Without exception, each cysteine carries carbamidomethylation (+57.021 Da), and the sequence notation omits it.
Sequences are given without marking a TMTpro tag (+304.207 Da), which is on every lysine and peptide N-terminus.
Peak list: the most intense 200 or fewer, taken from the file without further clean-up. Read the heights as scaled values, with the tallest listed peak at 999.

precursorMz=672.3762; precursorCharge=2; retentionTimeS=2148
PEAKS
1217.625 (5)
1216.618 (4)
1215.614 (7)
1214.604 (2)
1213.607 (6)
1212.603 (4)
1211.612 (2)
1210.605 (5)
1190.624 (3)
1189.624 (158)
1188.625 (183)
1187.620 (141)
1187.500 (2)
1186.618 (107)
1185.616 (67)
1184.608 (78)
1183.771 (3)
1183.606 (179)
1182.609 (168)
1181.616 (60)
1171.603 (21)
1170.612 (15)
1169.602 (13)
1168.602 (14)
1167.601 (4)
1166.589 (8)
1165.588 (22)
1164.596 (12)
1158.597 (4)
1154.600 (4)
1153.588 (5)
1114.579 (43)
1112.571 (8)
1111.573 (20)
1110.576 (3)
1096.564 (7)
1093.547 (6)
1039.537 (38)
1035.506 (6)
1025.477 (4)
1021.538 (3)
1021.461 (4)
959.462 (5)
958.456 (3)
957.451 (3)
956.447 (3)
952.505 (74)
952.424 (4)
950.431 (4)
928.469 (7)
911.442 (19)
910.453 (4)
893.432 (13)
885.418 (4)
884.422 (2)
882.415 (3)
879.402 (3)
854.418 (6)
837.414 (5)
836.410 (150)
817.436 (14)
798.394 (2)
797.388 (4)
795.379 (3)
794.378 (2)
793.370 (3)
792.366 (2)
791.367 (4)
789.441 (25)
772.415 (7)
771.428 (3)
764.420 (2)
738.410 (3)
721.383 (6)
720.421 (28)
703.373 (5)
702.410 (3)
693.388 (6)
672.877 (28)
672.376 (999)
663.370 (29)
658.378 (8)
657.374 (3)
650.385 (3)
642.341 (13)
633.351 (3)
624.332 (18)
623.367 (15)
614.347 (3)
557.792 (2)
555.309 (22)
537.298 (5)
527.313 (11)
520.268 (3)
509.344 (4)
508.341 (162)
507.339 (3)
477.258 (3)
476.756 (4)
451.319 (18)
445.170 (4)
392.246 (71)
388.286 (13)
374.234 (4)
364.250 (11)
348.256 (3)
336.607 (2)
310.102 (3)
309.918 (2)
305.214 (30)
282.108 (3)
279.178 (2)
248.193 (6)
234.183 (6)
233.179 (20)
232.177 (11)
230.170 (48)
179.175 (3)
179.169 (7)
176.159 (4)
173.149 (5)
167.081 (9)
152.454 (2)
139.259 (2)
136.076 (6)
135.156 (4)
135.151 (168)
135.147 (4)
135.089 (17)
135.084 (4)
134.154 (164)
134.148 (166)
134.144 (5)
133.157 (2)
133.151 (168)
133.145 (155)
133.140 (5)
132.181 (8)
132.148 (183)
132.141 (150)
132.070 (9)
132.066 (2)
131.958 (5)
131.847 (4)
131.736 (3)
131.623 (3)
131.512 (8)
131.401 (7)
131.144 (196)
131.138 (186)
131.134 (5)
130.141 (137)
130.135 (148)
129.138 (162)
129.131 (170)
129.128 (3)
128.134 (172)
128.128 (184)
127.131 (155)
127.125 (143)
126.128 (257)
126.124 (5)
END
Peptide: SYS[-18.0106]PDGK
Est. probability: 0.90
Mods: dehydration on S3 | Formula: C48[13C]14H96N10[15N]4O18 | Calculated monoisotopic mass: 1342.7378 Da | Error: +0.0 ppm | Backbone bonds with an ion: 6 of 6 | Precursor neutral mass: 1342.738 Da | Order not shown by the fragments: none
Peak assignments: 451.319 y1, 508.341 y2, 623.367 y3, 720.421 y4, 789.441 y5, 952.505 y6, 476.756 y6++, 392.246 b1, 555.309 b2, 624.332 b3, 721.383 b4, 836.410 b5, 893.432 b6, 702.410 y4-H2O, 771.428 y5-H2O, 772.415 y5-NH3, 537.298 b2-H2O, 703.373 b4-H2O, 364.250 a1, 527.313 a2, 693.388 a4, 663.370 precursor-H2O++, 672.376 precursor++, 282.108 internal S[-18.0106]PD, 445.170 internal YS[-18.0106]PD, 136.076 immonium Y, 305.214 cleaved tag, 126.124 reporter ion, 126.128 reporter ion, 127.125 reporter ion, 127.131 reporter ion, 128.128 reporter ion, 128.134 reporter ion, 129.128 reporter ion, 129.131 reporter ion, 129.138 reporter ion, 130.135 reporter ion, 130.141 reporter ion, 131.134 reporter ion, 131.138 reporter ion, 131.144 reporter ion, 132.141 reporter ion, 132.148 reporter ion, 133.140 reporter ion, 133.145 reporter ion, 133.151 reporter ion, 133.157 reporter ion, 134.144 reporter ion, 134.148 reporter ion, 134.154 reporter ion, 135.147 reporter ion, 135.151 reporter ion, 135.156 reporter ion, 477.258 y6++ isotope, 509.344 y2 isotope, 672.877 precursor++ isotope, 837.414 b5 isotope

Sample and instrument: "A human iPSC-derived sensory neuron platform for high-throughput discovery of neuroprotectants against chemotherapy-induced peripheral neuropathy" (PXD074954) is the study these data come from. Species of origin: Homo sapiens. Conditions of this sample: run type: fraction series; extract: Fe-NTA phosphopeptide enrichment; fraction: 18. Protease for the digest: trypsin. Run on Orbitrap Ascend, fragmented with HCD.